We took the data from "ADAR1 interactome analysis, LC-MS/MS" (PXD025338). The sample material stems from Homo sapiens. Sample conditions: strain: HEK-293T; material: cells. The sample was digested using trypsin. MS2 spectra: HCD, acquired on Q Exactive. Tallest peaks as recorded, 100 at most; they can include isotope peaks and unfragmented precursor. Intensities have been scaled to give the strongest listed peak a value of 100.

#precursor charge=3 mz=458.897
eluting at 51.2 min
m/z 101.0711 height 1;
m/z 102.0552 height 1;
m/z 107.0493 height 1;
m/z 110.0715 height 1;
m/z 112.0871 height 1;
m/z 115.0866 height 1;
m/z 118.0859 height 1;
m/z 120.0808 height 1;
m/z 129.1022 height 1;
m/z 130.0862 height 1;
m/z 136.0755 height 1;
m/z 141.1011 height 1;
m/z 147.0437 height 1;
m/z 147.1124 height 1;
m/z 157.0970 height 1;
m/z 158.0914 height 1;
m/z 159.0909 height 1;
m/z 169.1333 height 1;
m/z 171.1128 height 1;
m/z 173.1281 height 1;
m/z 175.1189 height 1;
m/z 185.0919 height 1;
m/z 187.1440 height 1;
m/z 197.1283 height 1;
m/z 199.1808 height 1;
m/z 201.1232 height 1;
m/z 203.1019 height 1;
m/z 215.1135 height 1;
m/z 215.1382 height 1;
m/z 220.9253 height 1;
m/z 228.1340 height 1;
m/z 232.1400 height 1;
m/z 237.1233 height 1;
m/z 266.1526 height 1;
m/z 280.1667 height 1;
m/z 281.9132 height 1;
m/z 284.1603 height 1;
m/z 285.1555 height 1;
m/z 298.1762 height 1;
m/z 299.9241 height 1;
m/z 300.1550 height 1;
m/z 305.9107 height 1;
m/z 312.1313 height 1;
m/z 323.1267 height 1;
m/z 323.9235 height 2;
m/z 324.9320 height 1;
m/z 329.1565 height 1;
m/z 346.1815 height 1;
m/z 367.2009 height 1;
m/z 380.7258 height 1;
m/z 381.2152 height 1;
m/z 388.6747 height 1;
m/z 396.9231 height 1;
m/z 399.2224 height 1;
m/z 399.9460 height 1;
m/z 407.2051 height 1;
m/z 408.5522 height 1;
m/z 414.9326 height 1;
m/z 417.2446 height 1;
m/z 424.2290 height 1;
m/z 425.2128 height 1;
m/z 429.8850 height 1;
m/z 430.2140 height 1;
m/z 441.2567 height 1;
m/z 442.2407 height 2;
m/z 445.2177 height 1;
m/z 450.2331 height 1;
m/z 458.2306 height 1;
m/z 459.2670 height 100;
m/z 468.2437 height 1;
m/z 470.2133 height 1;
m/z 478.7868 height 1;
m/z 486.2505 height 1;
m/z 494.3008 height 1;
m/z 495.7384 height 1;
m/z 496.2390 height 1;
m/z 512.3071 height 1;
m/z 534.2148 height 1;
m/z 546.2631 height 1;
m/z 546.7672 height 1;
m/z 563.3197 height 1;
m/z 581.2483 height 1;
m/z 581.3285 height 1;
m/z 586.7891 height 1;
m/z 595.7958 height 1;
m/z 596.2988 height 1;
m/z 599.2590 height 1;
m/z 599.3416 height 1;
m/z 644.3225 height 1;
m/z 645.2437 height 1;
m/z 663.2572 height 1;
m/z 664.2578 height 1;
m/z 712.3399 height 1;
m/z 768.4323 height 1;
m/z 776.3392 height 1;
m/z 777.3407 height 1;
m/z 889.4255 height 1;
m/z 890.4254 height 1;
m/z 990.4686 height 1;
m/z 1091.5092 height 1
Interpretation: SPVTTLLECM[+15.9949]HK
Confidence: 0.90
Close rivals: SPVTTLLECMH[+15.9949]K (prob. 0.05)
The fragments leave the site open.
Elemental formula: C58H99N15O19S2
Monoisotopic mass: 1373.6683 Da
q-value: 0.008
Protein's organism: Homo sapiens
Observed mass: 1373.669 Da
Residues whose order the peaks leave open: C9-M10
Fragment assignments, taking the likeliest candidate: 102.0552 [imm E], 110.0715 [imm H], 129.1022 [y1-H2O], 130.0862 [y1-NH3], 147.1124 [y1], 157.0970 [a2], 185.0919 [b2], 266.1526 [b3-H2O], 280.1667 [PVT-H2O internal], 284.1603 [b3], 298.1762 [PVT internal], 323.1267 [y5-H2O 2+], 367.2009 [b4-H2O], 388.6747 [y6 2+], 399.2224 [PVTT internal], 429.8850 [y11 3+], 445.2177 [y7 2+], 468.2437 [b5-H2O], 470.2133 [y4-CH4SO], 486.2505 [b5], 495.7384 [y8 2+], 496.2390 [y8 2+ isotope], 512.3071 [PVTTL internal], 534.2148 [y4], 546.2631 [y9 2+], 546.7672 [y9 2+ isotope], 581.3285 [b6-H2O], 586.7891 [y10-H2O 2+], 595.7958 [y10 2+], 596.2988 [y10 2+ isotope], 599.2590 [y5-CH4SO], 599.3416 [b6], 644.3225 [y11 2+], 645.2437 [y5-H2O], 663.2572 [y5], 664.2578 [y5 isotope], 712.3399 [y6-CH4SO], 776.3392 [y6], 777.3407 [y6 isotope], 889.4255 [y7], 890.4254 [y7 isotope], 990.4686 [y8], 1091.5092 [b10]